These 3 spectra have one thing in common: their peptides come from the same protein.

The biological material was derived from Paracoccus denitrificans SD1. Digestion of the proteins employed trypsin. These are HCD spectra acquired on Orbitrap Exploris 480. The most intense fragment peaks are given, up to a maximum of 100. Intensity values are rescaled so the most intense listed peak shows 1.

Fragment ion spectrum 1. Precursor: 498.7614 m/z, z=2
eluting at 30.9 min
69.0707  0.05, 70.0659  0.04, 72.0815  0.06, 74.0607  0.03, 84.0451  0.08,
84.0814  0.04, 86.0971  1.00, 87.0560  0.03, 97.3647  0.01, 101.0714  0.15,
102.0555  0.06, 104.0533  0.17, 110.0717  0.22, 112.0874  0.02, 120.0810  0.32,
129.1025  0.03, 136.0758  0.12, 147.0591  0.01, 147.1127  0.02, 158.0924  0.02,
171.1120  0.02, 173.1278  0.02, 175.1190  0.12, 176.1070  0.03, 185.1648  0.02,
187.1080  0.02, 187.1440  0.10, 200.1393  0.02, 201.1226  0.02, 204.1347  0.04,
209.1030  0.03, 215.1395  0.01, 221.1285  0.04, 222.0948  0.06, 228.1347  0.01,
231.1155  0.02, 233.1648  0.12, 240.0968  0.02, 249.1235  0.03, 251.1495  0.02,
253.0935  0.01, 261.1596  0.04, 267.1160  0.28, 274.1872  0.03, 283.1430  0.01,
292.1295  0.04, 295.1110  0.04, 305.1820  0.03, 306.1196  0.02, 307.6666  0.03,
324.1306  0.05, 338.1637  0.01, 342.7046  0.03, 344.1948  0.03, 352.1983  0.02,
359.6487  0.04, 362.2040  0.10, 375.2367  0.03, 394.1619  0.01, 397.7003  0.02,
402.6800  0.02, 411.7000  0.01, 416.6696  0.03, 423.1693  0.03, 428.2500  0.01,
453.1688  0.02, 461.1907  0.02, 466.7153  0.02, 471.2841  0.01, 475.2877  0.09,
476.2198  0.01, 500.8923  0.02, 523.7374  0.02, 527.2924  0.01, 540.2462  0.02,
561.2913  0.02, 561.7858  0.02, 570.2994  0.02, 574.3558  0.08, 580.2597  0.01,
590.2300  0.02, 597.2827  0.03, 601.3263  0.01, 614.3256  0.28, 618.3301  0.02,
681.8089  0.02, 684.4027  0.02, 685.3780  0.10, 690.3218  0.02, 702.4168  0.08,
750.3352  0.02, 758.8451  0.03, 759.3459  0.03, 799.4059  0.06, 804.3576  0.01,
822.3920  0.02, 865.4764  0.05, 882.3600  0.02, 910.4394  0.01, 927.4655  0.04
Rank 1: MYQVIGTGK
Assignment confidence: 0.99
Ion assignments: immonium V (72.0815), immonium T (74.0607), immonium Q-NH3 (84.0451), immonium K-NH3 (84.0814), immonium L/I (86.0971), immonium Q (101.0714), immonium M (104.0533), y1-H2O (129.1025), immonium Y (136.0758), y1 (147.1127), internal IG (171.1120), y2-NH3 (187.1080), internal QV-CO (200.1393), y2 (204.1347), internal QV (228.1347), a2 (267.1160), internal YQ (292.1295), b2 (295.1110), y3 (305.1820), y7-H2O 2+ (342.7046), y4-H2O (344.1948), y4 (362.2040), b3 (423.1693), y5 (475.2877), y6 (574.3558), y7-H2O (684.4027), y7 (702.4168), y8 (865.4764)

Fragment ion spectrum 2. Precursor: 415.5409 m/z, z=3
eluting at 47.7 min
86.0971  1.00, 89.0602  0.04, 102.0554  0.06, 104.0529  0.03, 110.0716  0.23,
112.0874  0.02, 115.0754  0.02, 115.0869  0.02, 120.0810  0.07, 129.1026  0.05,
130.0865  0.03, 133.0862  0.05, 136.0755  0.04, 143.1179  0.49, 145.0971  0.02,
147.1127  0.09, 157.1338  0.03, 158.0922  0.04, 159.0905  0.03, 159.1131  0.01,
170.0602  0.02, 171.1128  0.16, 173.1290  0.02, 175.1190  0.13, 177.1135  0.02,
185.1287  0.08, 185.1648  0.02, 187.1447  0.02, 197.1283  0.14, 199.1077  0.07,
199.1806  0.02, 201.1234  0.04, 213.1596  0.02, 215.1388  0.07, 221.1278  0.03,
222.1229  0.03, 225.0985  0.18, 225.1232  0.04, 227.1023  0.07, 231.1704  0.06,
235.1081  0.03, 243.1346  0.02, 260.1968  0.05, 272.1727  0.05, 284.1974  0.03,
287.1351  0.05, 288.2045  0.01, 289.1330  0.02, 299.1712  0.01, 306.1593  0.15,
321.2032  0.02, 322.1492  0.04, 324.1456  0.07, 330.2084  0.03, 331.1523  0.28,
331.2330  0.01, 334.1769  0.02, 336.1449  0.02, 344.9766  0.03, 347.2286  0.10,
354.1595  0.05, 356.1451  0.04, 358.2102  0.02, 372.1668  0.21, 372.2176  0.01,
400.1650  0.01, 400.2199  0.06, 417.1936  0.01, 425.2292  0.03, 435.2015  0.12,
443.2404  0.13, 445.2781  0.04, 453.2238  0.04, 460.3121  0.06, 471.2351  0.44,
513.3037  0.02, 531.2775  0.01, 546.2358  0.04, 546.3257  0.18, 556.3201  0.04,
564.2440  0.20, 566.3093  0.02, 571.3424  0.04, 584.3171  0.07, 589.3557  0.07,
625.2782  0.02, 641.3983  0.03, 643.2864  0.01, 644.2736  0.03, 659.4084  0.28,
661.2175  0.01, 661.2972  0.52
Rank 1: HSFVLPEEMR
Assignment confidence: 0.99
Ion assignments: immonium L/I (86.0971), immonium E (102.0554), immonium M (104.0529), immonium H (110.0716), immonium R-NH3 (112.0874), immonium F (120.0810), y1-NH3 (158.0922), y1 (175.1190), internal VL-CO (185.1648), internal PE-CO (199.1077), internal VL (213.1596), b2 (225.0985), internal PE (227.1023), internal SF (235.1081), y2-NH3 (289.1330), y2 (306.1593), y5-H2O 2+ (322.1492), y5 2+ (331.1523), internal SFV (334.1769), b3-H2O (354.1595), internal PEE (356.1451), b3 (372.1668), y3-H2O (417.1936), y3 (435.2015), a4 (443.2404), b4-H2O (453.2238), b4 (471.2351), y4-H2O (546.2358), a5 (556.3201), y4 (564.2440), b5-H2O (566.3093), b5 (584.3171), y5-H2O (643.2864), y5-NH3 (644.2736), y5 (661.2972)

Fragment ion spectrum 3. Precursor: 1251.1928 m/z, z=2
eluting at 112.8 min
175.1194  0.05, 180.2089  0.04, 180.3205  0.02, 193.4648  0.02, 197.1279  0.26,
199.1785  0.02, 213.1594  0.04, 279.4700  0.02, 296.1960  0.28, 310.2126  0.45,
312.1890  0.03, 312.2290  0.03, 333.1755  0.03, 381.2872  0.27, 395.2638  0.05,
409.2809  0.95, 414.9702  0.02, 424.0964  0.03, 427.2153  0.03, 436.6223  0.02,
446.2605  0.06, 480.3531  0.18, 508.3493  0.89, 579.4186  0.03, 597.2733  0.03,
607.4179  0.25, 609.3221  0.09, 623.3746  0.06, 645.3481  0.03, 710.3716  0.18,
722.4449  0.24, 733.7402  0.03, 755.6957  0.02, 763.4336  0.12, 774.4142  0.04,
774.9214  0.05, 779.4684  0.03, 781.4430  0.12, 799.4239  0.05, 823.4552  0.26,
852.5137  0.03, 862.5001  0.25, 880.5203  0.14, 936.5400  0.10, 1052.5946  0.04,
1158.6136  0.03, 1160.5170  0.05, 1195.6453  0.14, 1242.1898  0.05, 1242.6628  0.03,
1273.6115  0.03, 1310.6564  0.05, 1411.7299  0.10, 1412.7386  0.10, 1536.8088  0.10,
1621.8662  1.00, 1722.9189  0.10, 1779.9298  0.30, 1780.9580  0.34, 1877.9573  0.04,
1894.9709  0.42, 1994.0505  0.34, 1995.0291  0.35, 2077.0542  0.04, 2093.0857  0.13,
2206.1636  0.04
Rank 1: VPVLVVDGTPITDSTAILTYLADK
Assignment confidence: 0.99
Ion assignments: b2 (197.1279), internal VL (213.1594), b3 (296.1960), internal PVL (310.2126), internal TPI (312.1890), internal VLV (312.2290), y3 (333.1755), a4 (381.2872), b4 (409.2809), internal PITD (427.2153), y4 (446.2605), a5 (480.3531), b5 (508.3493), a6 (579.4186), b6 (607.4179), y5 (609.3221), internal PVLVVD (623.3746), y6 (710.3716), b7 (722.4449), b8 (779.4684), y7 (823.4552), a9 (852.5137), b9-H2O (862.5001), b9 (880.5203), y8 (936.5400), y11 (1195.6453), precursor-H2O 2+ (1242.1898), precursor-NH3 2+ (1242.6628), y13 (1411.7299), y13 isotope (1412.7386), y15 (1621.8662), y16 (1722.9189), y17 (1779.9298), y18-NH3 (1877.9573), y18 (1894.9709), y19 (1994.0505), y20 (2093.0857), y21 (2206.1636)

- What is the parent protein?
  Glutathione S-transferase, N-terminal domain (Pden_2769, A1B5Q9).

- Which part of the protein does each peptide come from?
  MYQVIGTGK (1-9), VPVLVVDGTPITDSTAILTYLADK (47-70), HSFVLPEEMR (107-116).

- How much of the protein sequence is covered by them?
  43 of 195 amino acid residues (22%).